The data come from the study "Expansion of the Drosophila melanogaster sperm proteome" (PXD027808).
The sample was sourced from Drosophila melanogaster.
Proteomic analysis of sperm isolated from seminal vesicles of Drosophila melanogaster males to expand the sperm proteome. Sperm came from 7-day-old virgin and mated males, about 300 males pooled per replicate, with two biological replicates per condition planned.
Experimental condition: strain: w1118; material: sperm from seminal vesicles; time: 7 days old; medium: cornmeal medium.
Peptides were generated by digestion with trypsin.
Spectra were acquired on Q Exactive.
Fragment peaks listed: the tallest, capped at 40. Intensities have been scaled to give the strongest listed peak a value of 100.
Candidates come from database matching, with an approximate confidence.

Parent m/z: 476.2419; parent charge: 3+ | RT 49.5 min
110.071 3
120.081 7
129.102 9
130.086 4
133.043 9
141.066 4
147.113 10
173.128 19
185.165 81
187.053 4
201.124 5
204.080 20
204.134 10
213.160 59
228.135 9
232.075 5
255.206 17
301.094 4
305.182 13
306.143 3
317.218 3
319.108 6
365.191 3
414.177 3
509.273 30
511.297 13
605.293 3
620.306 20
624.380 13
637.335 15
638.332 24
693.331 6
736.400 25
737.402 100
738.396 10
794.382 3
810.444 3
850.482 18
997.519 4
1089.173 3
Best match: C[Carbamidomethyl]ASIANDALGHGLK - 99%
Elemental formula: C59H99N19O20S; Precursor mass error: +0.3 ppm; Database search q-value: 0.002; Taxon: Drosophila melanogaster; Order taken from the database: C1-A2, I4-N6, D7-A8, G10-H11, G12-L13
Fragment matches: 204.08 a2; 511.30 y5; 624.38 y6; 147.11 y1; 129.10 y1-H2O; 133.04 a1; 319.11 b3; 232.08 b2; 301.09 b3-H2O; 130.09 y1-NH3; 317.22 y3; 110.07 immonium H; 414.18 b4-H2O; 810.44 y8